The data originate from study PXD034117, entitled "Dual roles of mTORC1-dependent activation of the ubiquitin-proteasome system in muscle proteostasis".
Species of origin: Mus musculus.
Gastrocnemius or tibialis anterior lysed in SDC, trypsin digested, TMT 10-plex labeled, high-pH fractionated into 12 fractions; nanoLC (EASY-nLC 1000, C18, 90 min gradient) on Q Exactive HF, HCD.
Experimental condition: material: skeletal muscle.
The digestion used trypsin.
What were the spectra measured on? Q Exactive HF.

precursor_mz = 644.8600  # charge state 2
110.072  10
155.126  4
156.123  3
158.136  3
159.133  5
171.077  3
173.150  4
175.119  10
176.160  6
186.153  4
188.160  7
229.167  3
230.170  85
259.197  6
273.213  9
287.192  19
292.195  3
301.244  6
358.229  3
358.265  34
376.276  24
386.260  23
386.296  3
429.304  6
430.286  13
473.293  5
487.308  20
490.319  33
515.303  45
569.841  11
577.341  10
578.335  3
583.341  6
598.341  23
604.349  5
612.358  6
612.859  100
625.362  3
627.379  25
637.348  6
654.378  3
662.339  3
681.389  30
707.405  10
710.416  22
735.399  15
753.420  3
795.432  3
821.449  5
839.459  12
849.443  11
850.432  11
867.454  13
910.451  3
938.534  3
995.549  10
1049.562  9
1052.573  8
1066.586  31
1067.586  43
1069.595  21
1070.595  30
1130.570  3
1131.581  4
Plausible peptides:
  (+229.16)-GVEM(+15.99)HNK(+229.16) [0.99]
Molecular formula: C49[13C]8H95N13[15N]2O16S
Calculated mass: 1287.7011 Da
Precursor error: +3.4 ppm
Matched peaks: {"612.859": "precursor-CH4SO 2+", "230.170": "tag ion", "515.303": "b3", "358.265": "a2", "490.319": "y2", "627.379": "y3", "376.276": "y1", "386.260": "b2", "598.341": "b4-CH4SO", "710.416": "y4-CH4SO", "487.308": "a3", "287.192": "b1", "735.399": "b5-CH4SO", "839.459": "y5-CH4SO", "849.443": "b6-CH4SO", "110.072": "H immonium", "259.197": "a1", "473.293": "y2-NH3", "662.339": "b4"}